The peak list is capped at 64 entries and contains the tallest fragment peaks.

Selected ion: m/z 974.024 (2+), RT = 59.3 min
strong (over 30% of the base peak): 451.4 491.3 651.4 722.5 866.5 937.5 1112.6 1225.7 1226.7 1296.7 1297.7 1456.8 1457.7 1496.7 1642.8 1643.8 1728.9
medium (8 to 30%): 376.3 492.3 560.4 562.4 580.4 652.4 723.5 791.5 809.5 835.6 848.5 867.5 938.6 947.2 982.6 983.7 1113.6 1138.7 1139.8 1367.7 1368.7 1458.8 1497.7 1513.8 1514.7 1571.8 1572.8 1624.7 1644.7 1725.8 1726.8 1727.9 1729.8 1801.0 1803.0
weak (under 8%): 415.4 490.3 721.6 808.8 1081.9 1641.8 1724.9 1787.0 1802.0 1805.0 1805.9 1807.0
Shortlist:
1) [+304.2054]-ADC[+57.0215]ASGVFLAAEK[+304.2054], probability 0.99
Modified residues: an iTRAQ 8-plex tag on the N-terminus, carbamidomethylation on C3 and an iTRAQ 8-plex tag on K13 | Matched intensity: 65% | Bonds covered: 11 of 12 | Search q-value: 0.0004 | Protein match: AP-1 complex subunit gamma (Ap1g1, A0A8I5Y697) | Protein positions: 426-438 | Neutral mass: 1946.033 Da | Order not fixed by the main ion series: C3-A4
Assigned peaks:
b2	491.3
y9	1225.7
b10 or y10	1296.7
y11	1456.8
b8	1112.6
b6	866.5
y4	722.5
y3	651.4
y1	451.4
y11 iso1	1457.7
y9 iso1	1226.7
b12	1496.7
y5	835.6
y12	1571.8
b11	1367.7
b1	376.3
y8	1138.7
y6	982.6
b8 iso1	1113.6
b5-H2O	791.5
b12 iso1	1497.7
b11 iso1	1368.7
y12 iso1	1572.8
y2	580.4
b6-H2O	848.5
b6 iso1	867.5
y4 iso1	723.5
b5	809.5
b2 iso1	492.3
y2-H2O	562.4
y8 iso1	1139.8
y3 iso1	652.4
y6 iso1	983.7

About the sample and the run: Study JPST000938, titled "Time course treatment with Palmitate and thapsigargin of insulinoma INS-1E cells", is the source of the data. Taxonomy: Rattus rattus. Sample details: material: INS-1E insulinoma cells; strain: INS-1E. The sample was digested using trypsin. Acquisition: CID on LTQ Orbitrap Velos. MS2 resolution: low (0.5 m/z tolerance).